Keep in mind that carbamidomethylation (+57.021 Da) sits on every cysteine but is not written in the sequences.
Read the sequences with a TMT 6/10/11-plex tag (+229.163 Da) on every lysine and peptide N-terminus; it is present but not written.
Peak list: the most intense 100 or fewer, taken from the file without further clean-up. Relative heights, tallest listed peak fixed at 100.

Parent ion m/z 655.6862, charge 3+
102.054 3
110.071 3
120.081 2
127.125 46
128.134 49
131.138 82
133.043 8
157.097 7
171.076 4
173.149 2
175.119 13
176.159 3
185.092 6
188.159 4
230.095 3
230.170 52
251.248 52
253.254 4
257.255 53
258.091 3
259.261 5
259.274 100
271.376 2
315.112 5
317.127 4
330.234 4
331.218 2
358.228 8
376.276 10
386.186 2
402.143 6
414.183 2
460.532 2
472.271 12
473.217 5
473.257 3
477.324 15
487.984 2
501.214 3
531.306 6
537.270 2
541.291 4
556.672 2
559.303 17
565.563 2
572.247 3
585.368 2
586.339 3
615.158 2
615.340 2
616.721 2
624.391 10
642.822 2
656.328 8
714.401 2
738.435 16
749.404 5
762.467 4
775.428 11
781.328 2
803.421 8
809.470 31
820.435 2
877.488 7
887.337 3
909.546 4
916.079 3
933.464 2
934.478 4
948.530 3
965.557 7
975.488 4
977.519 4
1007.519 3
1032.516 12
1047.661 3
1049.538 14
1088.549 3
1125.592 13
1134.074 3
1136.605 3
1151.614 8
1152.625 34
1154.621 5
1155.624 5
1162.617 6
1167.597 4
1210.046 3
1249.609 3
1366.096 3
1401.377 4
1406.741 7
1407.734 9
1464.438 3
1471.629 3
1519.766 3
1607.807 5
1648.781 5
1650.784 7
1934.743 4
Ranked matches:
#1 QNSPFIGDDETKR: 99%
Theoretical neutral mass: 1964.0369 Da; Share of listed intensity explained: 40%; Observed mass: 1964.037 Da
Assignments: [(102.054, "imm. E"), (120.081, "imm. F"), (127.125, "tag reporter"), (128.134, "tag reporter"), (131.138, "tag reporter"), (175.119, "y1"), (230.170, "tag ion"), (330.234, "a1"), (358.228, "b1"), (472.271, "b2"), (531.306, "a3"), (541.291, "b3-H2O"), (559.303, "b3"), (762.467, "y4"), (775.428, "a5"), (803.421, "b5"), (877.488, "y5"), (975.488, "y6-NH3"), (1032.516, "y7-NH3"), (1049.538, "y7"), (1088.549, "b8"), (1162.617, "y8"), (1406.741, "y10"), (1407.734, "y10+i"), (1607.807, "y12")]

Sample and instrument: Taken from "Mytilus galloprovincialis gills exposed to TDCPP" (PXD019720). Source species: Mytilus galloprovincialis. Experimental condition: run type: fraction series; material: gills; mixed conditions: control, solvent control (acetone) and TDCPP 10 µg/L at 7 and 28 days; extract: high pH reversed-phase peptide fraction; fraction: fraction 4. Protease for the digest: trypsin. Run on LTQ Orbitrap Elite.